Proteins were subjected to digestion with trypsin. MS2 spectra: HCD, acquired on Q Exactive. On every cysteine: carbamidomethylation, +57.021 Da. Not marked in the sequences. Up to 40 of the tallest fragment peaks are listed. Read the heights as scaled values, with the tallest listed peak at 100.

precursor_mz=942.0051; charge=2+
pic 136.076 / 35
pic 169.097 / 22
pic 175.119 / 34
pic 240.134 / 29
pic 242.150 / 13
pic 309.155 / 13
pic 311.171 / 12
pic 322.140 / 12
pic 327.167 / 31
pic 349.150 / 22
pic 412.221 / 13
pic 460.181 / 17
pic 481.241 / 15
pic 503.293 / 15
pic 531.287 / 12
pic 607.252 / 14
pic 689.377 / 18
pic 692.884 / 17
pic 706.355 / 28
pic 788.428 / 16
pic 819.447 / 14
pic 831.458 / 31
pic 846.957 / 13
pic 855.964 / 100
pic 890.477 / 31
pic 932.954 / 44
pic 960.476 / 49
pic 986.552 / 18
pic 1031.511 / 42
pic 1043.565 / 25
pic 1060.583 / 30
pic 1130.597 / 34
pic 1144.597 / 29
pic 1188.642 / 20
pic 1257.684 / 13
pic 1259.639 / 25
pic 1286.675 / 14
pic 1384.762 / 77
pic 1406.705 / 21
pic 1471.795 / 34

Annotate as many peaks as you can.
internal AP at 169.097; y1+ at 175.119; internal APA at 240.134; a3+ at 242.150; internal APAA at 311.171; internal PAAS at 327.167; b5+ at 412.221; b6-H2O+ at 481.241; y13++ at 692.884; y6+ at 706.355; y7+ at 819.447; y17-H2O++ at 846.957; y17++ at 855.964; y8+ at 890.477; y10-NH3+ at 1043.565; y10+ at 1060.583; y11+ at 1188.642; y13+ at 1384.762; y14+ at 1471.795

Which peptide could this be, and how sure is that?
* TAPAASPVQGIALGMIETR	0.99

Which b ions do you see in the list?
b5.

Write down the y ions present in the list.
y1, y6, y7, y8, y10, y11, y13, y14 and y17.

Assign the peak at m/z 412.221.
m/z 412.221 represents b5+, namely the first 5 residues (TAPAA), charge 1+.